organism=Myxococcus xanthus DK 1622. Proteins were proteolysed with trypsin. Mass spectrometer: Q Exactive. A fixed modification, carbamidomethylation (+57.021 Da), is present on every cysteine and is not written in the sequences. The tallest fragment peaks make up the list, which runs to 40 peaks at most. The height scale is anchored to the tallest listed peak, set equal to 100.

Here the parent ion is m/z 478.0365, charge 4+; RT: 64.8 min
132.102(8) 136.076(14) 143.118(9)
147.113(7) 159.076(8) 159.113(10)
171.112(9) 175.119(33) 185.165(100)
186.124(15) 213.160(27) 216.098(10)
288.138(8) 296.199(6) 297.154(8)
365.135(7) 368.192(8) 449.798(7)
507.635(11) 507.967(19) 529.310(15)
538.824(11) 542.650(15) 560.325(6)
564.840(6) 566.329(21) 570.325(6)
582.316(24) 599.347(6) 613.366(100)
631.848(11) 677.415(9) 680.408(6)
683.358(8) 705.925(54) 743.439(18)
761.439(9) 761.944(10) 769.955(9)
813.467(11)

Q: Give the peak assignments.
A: int VA-CO (143.118); int AS (159.076); int VA (171.112); y1 (175.119); a2 (185.165); int GK (186.124); b2 (213.160); int SQ (216.098); y7^2 (449.798); y14^3 (542.650); y9^2 (564.840); y15^3 (566.329); y16^3 (599.347); y10^2 (613.366); y11^2 (677.415); int PTELLE (683.358); y12^2 (705.925); y13-NH3^2 (761.439); y13-NH3^2 iso1 (761.944); y13^2 (769.955); y14^2 (813.467)

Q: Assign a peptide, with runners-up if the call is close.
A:
  LVASQGKPTELLEVLRR (confidence 99%)

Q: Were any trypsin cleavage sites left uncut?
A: The chain stayed uncut after R16, which makes 1.

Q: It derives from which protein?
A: Adventurous gliding motility protein AgmK (agmK, Q1D2V1), residues 1833 to 1849.

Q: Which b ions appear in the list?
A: b2.

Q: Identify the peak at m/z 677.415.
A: That's y11^2 at m/z 677.415, in other words the last 11 residues (KPTELLEVLRR), charge 2+.